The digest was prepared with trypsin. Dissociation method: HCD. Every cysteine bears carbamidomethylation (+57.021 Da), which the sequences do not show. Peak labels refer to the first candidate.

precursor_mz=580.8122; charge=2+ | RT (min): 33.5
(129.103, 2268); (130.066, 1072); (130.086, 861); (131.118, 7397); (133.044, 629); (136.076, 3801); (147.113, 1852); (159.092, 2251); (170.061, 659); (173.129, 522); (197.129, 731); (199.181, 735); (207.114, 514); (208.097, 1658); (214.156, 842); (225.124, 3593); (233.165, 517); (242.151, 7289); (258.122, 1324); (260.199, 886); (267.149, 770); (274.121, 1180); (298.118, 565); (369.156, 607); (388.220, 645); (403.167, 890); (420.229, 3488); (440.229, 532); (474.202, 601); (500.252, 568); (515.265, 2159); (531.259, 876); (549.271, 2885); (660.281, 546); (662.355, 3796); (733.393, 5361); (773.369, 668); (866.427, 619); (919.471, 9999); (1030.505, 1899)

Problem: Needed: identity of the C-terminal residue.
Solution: Lysine [K].

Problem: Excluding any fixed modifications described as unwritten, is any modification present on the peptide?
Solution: Nope.

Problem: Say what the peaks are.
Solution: 129.103: y1-H2O; 130.086: y1-NH3; 133.044: imm(C(cam)); 147.113: y1; 159.092: imm(W); 214.156: a2; 225.124: b2-NH3; 242.151: b2; 258.122: int WA; 260.199: y2; 274.121: int CL; 403.167: int LEC; 420.229: y3; 474.202: int ALEC; 500.252: int WALE; 515.265: y8-H2O++; 531.259: y4-H2O; 549.271: y4; 662.355: y5; 733.393: y6; 919.471: y7; 1030.505: y8-NH3

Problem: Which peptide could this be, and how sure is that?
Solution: LQWALECLK
Match probability: 0.99

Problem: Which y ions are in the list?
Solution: y1, y2, y3, y4, y5, y6 and y7.

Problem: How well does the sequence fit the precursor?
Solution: Since the calculated m/z is 580.8103, the error works out to +3.3 ppm.

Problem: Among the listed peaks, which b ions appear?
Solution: b2.